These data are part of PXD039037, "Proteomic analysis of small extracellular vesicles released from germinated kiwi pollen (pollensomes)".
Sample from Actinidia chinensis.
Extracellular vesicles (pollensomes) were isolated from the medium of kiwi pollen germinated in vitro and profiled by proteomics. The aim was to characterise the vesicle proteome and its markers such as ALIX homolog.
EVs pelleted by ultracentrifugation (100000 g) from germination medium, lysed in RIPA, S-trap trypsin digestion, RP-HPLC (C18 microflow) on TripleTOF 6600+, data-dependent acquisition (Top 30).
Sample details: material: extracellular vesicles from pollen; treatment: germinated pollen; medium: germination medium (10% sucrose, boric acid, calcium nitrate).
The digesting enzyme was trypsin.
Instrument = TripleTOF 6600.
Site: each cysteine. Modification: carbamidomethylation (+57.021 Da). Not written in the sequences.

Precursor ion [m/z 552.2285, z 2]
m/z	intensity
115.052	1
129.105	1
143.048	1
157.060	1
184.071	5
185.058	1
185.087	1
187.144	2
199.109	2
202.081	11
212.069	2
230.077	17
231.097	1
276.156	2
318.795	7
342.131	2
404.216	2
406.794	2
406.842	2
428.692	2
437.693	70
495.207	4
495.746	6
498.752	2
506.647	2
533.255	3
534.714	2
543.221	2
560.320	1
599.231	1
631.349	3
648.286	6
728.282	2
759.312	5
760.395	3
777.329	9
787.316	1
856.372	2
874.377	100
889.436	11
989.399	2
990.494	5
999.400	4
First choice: NDPEDEGAEK (confidence 99%)
Modifications: none
Formula: C43H66N12O22
Mass error: +0.9 ppm
Matched intensity: 77%
Bond coverage: 7 of 9
Protein match: Tripeptidyl-peptidase 2 (CEY00_Acc28065, A0A2R6PM79)
Order taken from the database: G7-A8, E9-K10
What each peak is:
  202.08 a2+
  212.07 b2-H2O+
  230.08 b2+
  276.16 y2+
  342.13 DPE internal
  404.22 y4+
  428.69 y8-H2O++
  437.69 y8++
  495.21 y9++
  533.26 y5+
  543.22 p-H2O++
  599.23 PEDEGA internal
  648.29 y6+
  759.31 y7-H2O+
  777.33 y7+
  856.37 y8-H2O+
  874.38 y8+
  989.40 y9+